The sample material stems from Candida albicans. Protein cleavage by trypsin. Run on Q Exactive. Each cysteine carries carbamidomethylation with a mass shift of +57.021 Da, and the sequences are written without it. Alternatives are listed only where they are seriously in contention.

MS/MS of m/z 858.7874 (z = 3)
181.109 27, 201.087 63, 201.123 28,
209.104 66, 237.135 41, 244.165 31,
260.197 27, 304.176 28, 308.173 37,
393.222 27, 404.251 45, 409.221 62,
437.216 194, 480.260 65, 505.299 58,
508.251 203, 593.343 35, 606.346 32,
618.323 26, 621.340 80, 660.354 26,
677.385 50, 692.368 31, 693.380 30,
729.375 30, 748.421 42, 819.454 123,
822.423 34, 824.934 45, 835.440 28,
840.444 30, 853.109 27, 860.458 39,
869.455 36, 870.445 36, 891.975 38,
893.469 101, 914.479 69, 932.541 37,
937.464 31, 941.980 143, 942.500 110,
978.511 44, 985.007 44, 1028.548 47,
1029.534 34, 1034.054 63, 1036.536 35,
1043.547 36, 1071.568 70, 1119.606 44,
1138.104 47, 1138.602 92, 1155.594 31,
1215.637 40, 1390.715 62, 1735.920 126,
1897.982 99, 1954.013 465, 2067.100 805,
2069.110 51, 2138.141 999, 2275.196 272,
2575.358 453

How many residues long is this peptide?
Peptide length = 24 residues.

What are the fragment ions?
181.109 = internal HA-CO, 201.087 = b2, 209.104 = internal HA, 237.135 = internal VH, 260.197 = y2, 308.173 = internal VHA, 393.222 = internal HALA, 404.251 = y4, 409.221 = a4, 437.216 = b4, 480.260 = a5, 505.299 = y5, 508.251 = b5, 593.343 = a6, 606.346 = y6, 621.340 = b6, 660.354 = y7-NH3, 677.385 = y7, 692.368 = b7, 748.421 = y8, 819.454 = y9, 824.934 = y15++, 853.109 = precursor-NH3+++, 869.455 = b15-H2O++, 932.541 = y10, 985.007 = b18++, 1034.054 = y19++, 1138.104 = y21++, 1138.602 = y21++ isotope, 1735.920 = y16, 1897.982 = b17, 1954.013 = y18, 2067.100 = y19, 2138.141 = y20, 2275.196 = y21

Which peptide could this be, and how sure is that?
* AEVHALAFSPNRYWLAAATTSGIK: 0.99

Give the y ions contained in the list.
y2, y4, y5, y6, y7, y8, y9, y10, y15, y16, y18, y19, y20 and y21.

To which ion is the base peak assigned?
That's y20 at m/z 2138.141, in other words the last 20 residues (ALAFSPNRYWLAAATTSGIK), charge 1+.